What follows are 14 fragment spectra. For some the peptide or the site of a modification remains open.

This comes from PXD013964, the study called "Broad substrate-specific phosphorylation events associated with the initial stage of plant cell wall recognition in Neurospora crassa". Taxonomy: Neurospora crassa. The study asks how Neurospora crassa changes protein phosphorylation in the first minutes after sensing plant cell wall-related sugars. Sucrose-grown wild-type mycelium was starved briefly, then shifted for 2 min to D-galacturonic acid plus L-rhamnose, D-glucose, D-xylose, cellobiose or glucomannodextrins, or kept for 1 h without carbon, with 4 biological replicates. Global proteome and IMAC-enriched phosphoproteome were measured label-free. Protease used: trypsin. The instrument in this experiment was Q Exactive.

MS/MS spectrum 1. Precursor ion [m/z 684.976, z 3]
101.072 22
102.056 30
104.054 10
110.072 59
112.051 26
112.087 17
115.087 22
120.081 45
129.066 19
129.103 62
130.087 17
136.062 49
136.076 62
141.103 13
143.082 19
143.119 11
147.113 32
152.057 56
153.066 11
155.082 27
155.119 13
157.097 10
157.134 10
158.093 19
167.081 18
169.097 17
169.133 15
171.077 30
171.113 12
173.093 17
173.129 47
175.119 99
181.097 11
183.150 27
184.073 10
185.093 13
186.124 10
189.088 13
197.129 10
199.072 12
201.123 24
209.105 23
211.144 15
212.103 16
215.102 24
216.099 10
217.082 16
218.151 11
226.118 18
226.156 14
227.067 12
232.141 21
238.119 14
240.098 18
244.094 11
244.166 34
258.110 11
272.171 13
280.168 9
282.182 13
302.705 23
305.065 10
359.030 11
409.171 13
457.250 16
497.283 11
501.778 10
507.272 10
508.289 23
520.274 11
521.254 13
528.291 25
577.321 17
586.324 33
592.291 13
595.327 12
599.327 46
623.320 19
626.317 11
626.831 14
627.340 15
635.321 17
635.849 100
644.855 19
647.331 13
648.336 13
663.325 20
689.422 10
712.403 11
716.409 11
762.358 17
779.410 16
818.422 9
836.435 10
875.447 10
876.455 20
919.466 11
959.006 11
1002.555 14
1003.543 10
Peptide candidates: no reliable match
Measured neutral mass: 2051.906 Da

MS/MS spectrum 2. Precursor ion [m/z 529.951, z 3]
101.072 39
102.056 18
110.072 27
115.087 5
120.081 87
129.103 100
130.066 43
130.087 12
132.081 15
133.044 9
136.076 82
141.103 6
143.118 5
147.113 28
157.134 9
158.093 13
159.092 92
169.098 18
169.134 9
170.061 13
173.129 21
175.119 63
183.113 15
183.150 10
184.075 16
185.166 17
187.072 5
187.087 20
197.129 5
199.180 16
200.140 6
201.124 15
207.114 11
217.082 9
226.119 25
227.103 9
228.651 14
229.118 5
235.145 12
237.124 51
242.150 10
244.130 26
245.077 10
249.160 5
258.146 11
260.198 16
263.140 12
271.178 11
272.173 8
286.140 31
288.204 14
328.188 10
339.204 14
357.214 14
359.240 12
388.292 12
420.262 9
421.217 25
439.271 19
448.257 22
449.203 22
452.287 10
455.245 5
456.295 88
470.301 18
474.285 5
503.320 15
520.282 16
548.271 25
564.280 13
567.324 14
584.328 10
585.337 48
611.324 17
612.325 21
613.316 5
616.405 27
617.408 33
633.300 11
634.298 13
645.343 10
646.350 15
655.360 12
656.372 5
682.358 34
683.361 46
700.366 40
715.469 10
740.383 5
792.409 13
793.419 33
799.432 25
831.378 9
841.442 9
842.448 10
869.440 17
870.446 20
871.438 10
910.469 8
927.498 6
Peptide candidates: unknown
Measured neutral mass: 1586.831 Da

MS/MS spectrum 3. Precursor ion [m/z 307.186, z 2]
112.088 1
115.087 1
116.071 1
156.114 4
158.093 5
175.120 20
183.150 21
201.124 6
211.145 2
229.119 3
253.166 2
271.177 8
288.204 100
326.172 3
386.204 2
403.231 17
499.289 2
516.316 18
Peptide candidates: unassigned
Measured neutral mass: 612.357 Da

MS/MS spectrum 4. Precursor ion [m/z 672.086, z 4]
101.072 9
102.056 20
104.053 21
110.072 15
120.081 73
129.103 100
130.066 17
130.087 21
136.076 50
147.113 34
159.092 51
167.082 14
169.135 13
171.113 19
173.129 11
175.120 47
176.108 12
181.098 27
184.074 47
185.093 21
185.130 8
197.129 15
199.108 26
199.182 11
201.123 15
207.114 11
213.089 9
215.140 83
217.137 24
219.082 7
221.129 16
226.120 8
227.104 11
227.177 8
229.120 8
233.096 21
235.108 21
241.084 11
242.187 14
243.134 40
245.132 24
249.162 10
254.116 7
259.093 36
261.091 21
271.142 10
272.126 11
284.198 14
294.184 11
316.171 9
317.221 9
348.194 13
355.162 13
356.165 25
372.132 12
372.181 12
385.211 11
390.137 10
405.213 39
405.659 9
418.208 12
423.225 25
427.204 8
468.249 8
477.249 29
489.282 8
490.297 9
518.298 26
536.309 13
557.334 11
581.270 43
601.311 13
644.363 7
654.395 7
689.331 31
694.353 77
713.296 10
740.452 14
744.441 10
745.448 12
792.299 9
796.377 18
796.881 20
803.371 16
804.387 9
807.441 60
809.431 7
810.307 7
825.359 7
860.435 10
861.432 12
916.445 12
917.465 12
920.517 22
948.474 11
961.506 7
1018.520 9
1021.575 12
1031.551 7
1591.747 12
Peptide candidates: no confident match
Measured neutral mass: 2684.315 Da

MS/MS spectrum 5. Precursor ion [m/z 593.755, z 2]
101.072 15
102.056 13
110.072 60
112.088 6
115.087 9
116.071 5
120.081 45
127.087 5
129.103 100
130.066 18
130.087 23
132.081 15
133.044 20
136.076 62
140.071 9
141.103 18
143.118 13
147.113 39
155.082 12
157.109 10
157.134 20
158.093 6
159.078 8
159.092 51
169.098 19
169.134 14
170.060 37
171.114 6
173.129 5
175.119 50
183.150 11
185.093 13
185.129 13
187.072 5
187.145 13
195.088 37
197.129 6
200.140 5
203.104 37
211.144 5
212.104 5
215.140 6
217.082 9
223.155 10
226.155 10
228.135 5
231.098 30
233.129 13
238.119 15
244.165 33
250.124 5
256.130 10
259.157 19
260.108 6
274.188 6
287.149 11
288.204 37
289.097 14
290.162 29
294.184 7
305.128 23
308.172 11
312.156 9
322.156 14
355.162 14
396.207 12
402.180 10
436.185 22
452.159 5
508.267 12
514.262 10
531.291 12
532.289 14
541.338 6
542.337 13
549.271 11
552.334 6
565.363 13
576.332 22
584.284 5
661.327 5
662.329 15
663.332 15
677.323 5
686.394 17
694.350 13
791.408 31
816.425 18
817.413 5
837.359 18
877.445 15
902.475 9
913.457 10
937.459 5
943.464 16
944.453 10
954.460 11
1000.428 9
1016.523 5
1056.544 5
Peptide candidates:
* WYC[Carbamidomethyl]QLC[Carbamidomethyl]EK	0.95
Species: Neurospora crassa | Measured neutral mass: 1185.495 Da
Marked peaks:
m/z 147.113: y1
m/z 436.185: y3
m/z 549.271: y4
m/z 677.323: y5
m/z 837.359: y6
m/z 1000.428: y7
m/z 129.103: y1-H2O
m/z 130.087: y1-NH3
m/z 322.156: a2
m/z 101.072: imm. Q
m/z 102.056: imm. E
m/z 133.044: imm. C(cam)
m/z 136.076: imm. Y
m/z 159.092: imm. W

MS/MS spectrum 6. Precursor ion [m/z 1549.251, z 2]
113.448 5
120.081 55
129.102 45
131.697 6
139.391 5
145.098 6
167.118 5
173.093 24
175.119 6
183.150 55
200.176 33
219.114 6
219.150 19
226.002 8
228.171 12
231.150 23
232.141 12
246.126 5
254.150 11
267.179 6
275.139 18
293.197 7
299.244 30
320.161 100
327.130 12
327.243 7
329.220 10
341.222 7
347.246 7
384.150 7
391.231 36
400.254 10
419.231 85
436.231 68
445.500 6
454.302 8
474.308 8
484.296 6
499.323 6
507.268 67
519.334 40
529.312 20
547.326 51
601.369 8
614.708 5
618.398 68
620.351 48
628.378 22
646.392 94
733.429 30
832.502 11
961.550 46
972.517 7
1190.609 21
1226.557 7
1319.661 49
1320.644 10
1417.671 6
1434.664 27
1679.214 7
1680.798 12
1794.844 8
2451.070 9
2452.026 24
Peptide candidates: no reliable match
Measured neutral mass: 3096.487 Da

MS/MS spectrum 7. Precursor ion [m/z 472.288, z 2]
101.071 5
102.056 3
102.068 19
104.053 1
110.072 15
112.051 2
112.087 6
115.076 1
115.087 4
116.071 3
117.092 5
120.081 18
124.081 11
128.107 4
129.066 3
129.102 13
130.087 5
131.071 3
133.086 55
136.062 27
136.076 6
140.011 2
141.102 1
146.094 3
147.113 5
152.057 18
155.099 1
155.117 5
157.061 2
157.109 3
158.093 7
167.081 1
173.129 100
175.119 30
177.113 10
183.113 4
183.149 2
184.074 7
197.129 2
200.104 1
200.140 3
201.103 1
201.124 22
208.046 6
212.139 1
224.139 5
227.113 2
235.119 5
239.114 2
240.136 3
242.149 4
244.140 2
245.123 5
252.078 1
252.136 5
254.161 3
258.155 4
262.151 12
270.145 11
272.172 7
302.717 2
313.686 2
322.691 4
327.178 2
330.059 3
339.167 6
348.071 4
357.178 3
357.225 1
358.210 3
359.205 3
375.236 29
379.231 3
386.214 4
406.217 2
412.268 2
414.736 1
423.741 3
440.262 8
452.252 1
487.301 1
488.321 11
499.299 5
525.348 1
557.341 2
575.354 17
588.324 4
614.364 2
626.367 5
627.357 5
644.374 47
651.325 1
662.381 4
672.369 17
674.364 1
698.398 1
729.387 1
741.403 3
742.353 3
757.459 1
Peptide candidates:
* RVAELLSR	0.50
* none of these	0.50
Measured neutral mass: 942.561 Da
Marked peaks:
m/z 175.119: y1
m/z 262.151: y2
m/z 375.236: y3
m/z 488.321: y4
m/z 157.109: y1-H2O
m/z 158.093: y1-NH3
m/z 244.140: y2-H2O
m/z 245.123: y2-NH3
m/z 357.225: y3-H2O
m/z 358.210: y3-NH3
m/z 102.056: imm. E
m/z 112.087: imm. R-NH3

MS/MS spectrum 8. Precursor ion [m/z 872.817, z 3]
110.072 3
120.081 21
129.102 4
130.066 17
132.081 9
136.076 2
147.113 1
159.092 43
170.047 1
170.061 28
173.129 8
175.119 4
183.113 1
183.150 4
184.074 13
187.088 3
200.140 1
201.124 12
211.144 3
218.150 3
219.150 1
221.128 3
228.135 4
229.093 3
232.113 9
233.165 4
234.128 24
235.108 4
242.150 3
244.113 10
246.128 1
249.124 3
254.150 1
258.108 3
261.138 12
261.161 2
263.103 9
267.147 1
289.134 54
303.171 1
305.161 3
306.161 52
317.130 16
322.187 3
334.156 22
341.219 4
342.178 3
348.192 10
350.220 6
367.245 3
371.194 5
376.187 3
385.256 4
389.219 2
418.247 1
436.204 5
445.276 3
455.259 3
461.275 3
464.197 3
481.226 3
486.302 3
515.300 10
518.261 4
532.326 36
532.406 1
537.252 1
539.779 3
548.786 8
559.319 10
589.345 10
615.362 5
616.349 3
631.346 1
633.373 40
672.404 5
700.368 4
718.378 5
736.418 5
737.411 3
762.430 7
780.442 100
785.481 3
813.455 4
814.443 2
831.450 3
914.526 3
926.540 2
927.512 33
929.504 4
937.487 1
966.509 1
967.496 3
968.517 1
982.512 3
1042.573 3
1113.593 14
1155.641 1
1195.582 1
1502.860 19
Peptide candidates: not identified
Measured neutral mass: 2615.429 Da

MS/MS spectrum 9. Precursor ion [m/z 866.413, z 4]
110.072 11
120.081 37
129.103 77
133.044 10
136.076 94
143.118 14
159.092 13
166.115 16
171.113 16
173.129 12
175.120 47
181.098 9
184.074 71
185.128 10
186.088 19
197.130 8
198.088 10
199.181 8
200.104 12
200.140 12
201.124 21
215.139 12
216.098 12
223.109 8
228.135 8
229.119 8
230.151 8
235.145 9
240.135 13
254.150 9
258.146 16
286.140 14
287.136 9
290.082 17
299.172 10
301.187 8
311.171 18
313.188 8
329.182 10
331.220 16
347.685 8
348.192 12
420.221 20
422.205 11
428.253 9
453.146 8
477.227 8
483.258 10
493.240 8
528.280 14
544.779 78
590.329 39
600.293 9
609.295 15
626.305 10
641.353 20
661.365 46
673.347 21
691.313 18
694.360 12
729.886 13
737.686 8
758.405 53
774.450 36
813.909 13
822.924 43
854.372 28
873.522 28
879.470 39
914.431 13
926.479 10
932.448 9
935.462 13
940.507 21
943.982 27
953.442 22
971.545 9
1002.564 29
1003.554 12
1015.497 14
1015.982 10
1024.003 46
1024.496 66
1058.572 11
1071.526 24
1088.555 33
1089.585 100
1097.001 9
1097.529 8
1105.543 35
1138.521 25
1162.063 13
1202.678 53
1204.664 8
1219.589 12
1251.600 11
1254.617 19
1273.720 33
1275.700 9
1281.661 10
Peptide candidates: unassigned
Measured neutral mass: 3461.623 Da

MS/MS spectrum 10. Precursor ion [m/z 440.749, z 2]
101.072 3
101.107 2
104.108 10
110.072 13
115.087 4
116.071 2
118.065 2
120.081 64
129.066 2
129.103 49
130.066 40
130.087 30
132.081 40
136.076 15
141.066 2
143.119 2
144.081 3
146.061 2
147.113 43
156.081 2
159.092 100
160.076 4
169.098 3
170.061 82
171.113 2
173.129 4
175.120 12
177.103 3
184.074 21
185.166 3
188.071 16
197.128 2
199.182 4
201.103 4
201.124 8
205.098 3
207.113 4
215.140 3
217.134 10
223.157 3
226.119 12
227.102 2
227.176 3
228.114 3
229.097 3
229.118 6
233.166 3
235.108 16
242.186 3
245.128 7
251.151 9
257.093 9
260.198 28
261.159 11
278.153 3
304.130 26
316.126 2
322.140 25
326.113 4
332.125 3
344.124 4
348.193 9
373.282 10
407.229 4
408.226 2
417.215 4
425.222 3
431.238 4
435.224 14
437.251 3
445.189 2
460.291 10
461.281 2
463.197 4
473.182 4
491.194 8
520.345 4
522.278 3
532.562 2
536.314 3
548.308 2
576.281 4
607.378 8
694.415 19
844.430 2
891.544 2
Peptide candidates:
* WSSFLLK	0.98
Species: Neurospora crassa | Measured neutral mass: 879.483 Da
Marked peaks:
m/z 147.113: y1
m/z 260.198: y2
m/z 373.282: y3
m/z 520.345: y4
m/z 607.378: y5
m/z 694.415: y6
m/z 129.103: y1-H2O
m/z 130.087: y1-NH3
m/z 242.186: y2-H2O
m/z 304.130: internal SSF-H2O
m/z 322.140: internal SSF
m/z 348.193: internal SFL
m/z 435.224: internal SSFL
m/z 101.107: imm. K
m/z 120.081: imm. F
m/z 159.092: imm. W

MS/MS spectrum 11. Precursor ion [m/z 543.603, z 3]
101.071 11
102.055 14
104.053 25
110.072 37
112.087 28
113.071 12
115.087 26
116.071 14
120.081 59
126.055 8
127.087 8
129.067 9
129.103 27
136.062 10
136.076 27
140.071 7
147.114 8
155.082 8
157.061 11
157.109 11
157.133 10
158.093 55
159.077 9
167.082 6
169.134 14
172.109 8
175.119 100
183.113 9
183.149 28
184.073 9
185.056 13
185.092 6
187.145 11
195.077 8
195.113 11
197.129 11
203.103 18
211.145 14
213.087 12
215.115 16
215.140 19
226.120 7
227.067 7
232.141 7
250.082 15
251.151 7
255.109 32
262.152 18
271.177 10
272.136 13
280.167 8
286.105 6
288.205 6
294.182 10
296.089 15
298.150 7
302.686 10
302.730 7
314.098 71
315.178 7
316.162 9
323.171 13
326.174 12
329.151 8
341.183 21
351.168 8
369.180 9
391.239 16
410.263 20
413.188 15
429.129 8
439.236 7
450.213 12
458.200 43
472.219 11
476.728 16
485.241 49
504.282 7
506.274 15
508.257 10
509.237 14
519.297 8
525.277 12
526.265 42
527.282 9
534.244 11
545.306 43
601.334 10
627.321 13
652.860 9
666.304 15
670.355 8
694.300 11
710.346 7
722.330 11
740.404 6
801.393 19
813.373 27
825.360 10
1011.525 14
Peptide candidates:
* AGPPPVPLMS[Phospho]PLESR picked at isotope +1	0.90
Measured neutral mass: 1627.787 Da (M+1 peak)
Marked peaks:
m/z 175.119: y1
m/z 262.152: y2
m/z 504.282: y4
m/z 601.334: y5
m/z 129.067: b2
m/z 226.120: b3
m/z 323.171: b4
m/z 519.297: b6
m/z 157.109: y1-H2O
m/z 158.093: y1-NH3
m/z 670.355: y6-H3PO4
m/z 801.393: y7-H3PO4
m/z 1011.525: y9-H3PO4
m/z 506.274: y9-H3PO4++
m/z 652.860: y12-H3PO4++
m/z 101.071: a2
m/z 294.182: internal PPV
m/z 391.239: internal PPPV
m/z 102.055: imm. E
m/z 104.053: imm. M
m/z 112.087: imm. R-NH3

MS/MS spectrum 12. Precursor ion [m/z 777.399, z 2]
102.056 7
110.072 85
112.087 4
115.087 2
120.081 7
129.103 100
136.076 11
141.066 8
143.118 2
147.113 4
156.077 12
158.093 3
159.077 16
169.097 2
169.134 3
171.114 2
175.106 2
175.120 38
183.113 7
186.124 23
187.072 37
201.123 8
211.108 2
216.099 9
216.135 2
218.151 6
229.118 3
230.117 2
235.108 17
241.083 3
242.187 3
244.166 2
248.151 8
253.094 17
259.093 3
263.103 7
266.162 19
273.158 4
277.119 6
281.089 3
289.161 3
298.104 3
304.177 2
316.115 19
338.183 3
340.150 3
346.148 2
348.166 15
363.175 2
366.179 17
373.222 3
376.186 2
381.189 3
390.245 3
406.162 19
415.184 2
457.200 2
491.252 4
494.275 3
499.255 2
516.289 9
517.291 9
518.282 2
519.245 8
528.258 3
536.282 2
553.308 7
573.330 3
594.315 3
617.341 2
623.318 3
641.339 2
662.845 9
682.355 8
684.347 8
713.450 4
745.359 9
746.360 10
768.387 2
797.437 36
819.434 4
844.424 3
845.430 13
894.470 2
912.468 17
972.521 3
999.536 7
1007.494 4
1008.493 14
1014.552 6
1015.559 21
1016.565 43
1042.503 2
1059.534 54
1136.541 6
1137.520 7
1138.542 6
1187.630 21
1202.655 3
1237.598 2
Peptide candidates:
* LDHKFDLMYSKR picked at isotope +1	0.90
Measured neutral mass: 1552.783 Da (M+1 peak)
Marked peaks:
m/z 175.120: y1
m/z 390.245: y3
m/z 553.308: y4
m/z 684.347: y5
m/z 797.437: y6
m/z 912.468: y7
m/z 1059.534: y8
m/z 1187.630: y9
m/z 594.315: y9++
m/z 662.845: y10++
m/z 229.118: b2
m/z 366.179: b3
m/z 494.275: b4
m/z 641.339: b5
m/z 158.093: y1-NH3
m/z 373.222: y3-NH3
m/z 536.282: y4-NH3
m/z 1042.503: y8-NH3
m/z 211.108: b2-H2O
m/z 348.166: b3-H2O
m/z 623.318: b5-H2O
m/z 201.123: a2
m/z 338.183: a3
m/z 768.387: precursor-NH3++
m/z 376.186: internal FDL
m/z 381.189: internal DHK
m/z 528.258: internal DHKF
m/z 110.072: imm. H
m/z 112.087: imm. R-NH3
m/z 120.081: imm. F
m/z 136.076: imm. Y

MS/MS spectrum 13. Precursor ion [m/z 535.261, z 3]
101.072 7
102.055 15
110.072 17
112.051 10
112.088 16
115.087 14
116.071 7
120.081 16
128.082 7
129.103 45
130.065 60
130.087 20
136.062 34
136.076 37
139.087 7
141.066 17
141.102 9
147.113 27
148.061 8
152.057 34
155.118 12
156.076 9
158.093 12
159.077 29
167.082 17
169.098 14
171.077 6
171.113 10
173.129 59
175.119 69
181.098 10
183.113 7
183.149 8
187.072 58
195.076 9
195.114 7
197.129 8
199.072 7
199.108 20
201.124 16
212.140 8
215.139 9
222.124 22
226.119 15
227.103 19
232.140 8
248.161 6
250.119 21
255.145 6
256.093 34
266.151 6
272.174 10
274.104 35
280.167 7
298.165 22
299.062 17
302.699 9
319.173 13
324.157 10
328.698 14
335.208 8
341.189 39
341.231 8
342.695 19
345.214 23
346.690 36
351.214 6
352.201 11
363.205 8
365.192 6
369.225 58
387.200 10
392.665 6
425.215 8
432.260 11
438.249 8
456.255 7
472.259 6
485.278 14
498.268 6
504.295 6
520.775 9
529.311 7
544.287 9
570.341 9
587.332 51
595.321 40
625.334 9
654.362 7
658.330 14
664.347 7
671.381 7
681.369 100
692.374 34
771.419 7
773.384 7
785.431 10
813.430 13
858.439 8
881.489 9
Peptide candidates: unassigned
Measured neutral mass: 1602.761 Da

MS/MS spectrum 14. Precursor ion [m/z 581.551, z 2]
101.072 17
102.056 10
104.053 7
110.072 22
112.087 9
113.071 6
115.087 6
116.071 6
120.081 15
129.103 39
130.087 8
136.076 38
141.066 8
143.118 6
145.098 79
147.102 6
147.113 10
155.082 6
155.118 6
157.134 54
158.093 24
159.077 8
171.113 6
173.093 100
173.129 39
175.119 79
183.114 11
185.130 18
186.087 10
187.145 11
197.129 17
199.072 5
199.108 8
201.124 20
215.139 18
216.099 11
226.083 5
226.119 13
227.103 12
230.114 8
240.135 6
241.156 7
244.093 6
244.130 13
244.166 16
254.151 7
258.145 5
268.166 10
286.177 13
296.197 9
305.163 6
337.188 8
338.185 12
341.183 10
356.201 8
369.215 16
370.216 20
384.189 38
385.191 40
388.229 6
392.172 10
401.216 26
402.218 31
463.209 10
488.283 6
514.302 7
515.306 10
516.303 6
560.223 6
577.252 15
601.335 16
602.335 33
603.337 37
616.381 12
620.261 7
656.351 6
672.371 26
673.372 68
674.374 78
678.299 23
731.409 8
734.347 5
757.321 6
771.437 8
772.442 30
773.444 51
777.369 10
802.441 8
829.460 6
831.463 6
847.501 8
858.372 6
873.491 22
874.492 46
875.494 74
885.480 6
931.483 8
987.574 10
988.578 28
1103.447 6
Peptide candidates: no reliable match
Measured neutral mass: 1161.087 Da